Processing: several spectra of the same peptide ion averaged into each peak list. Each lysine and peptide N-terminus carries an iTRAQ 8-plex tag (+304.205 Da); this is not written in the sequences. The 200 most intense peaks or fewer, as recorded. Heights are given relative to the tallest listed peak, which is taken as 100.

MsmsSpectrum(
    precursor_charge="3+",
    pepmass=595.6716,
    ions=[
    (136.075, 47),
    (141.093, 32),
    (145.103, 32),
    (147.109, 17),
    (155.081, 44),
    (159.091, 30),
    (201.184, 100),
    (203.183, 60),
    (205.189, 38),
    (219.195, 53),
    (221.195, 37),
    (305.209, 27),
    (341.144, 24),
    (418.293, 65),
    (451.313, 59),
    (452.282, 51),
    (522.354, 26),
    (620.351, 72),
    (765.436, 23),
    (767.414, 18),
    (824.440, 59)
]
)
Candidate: LSDFGVPGADAK (confidence 99%)
Mods: only the fixed ones
Chemical formula: C66[13C]14H129N19[15N]2O24
Bond coverage: 7 of 11
Species: Arabidopsis thaliana
Annotation:
451.313 y(1)
522.354 y(2)
765.436 y(5)
418.293 b(1)
620.351 b(3)
767.414 b(4)
824.440 b(5)
341.144 internal-PGAD
305.209 intact tag

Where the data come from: The biological material was derived from Arabidopsis thaliana. Tandem mass spectra were obtained by HCD.